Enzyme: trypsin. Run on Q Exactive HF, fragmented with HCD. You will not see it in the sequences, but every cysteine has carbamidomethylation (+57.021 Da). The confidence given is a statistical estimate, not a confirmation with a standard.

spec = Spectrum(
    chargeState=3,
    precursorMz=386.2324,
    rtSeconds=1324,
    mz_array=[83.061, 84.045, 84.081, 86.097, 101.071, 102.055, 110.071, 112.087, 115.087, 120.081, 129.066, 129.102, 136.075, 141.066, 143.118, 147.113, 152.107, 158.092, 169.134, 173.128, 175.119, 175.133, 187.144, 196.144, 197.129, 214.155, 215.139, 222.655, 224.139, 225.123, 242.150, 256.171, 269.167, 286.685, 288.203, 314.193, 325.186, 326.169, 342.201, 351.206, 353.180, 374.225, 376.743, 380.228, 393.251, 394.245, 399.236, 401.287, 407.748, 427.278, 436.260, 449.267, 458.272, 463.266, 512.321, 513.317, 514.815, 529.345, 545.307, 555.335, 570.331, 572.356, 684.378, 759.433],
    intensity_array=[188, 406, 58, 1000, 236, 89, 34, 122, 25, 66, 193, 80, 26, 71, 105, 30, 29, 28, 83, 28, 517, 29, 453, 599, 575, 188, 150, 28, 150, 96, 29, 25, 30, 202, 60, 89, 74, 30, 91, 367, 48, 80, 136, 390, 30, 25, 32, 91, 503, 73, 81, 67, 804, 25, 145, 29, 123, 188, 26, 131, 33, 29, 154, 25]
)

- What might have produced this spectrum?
  QLTLEQLRR [0.99]

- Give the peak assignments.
  imm E-18 = 84.045, imm L/I = 86.097, a1 = 101.071, imm E = 102.055, imm R-17 = 112.087, y1-17 = 158.092, y1 = 175.119, int. LT-28 = 187.144, int. LT-18 = 197.129, a2 = 214.155, int. LT = 215.139, y3^2 = 222.655, b2-18 = 224.139, b2-17 = 225.123, b2 = 242.150, y4^2 = 286.685, y2-17 = 314.193, b3-18 = 325.186, b3-17 = 326.169, y5-18^2 = 342.201, y5^2 = 351.206, p-18^3 = 380.228, y6-17^2 = 399.236, y6^2 = 407.748, y3-17 = 427.278, y7-18^2 = 449.267, y7^2 = 458.272, y8^2 = 514.815, y4-17 = 555.335, y5-17 = 684.378

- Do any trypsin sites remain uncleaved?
  1 found, after R8.

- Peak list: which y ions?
  y1, y3, y4, y5, y6, y7 and y8.

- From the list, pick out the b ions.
  b2.